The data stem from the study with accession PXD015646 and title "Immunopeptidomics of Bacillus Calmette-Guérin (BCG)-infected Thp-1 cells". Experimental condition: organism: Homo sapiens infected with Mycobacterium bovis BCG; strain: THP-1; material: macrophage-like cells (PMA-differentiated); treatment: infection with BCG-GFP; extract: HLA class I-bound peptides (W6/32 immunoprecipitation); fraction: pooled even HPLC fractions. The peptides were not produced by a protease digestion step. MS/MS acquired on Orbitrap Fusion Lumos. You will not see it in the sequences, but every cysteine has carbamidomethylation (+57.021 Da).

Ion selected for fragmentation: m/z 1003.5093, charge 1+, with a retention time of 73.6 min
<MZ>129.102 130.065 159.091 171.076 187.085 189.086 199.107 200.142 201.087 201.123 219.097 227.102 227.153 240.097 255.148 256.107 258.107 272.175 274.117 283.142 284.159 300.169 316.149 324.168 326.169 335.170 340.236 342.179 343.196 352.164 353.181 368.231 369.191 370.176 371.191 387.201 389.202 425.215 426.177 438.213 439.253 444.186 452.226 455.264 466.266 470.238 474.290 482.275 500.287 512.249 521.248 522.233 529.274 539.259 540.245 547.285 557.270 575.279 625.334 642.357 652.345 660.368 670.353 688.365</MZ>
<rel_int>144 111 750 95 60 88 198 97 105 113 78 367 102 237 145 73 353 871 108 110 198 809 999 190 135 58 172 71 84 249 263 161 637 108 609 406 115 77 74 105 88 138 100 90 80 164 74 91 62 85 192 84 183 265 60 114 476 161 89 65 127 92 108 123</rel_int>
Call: WLSTSIPEA
Match confidence: confident
Other candidates: -
Modifications: none | Molecular formula: C46H70N10O15 | Mass error: -0.2 ppm | Share of listed intensity explained: 42% | Bond coverage: 5 of 8 | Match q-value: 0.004 | Protein: Fatty acid synthase (FASN, P49327) | Precursor neutral mass: 1002.502 Da | Order taken from the database: W1-L2, T4-S5, E8-A9
Marked peaks:
| m/z | ion |
|---|---|
| 159.091 | immonium W |
| 201.087 | y2-H2O |
| 219.097 | y2 |
| 272.175 | a2 |
| 300.169 | b2 |
| 316.149 | y3 |
| 387.201 | b3 |
| 389.202 | int LSTS |
| 470.238 | b4-H2O |
| 547.285 | a5 |
| 557.270 | b5-H2O |
| 575.279 | b5 |
| 660.368 | a6 |
| 670.353 | b6-H2O |
| 688.365 | b6 |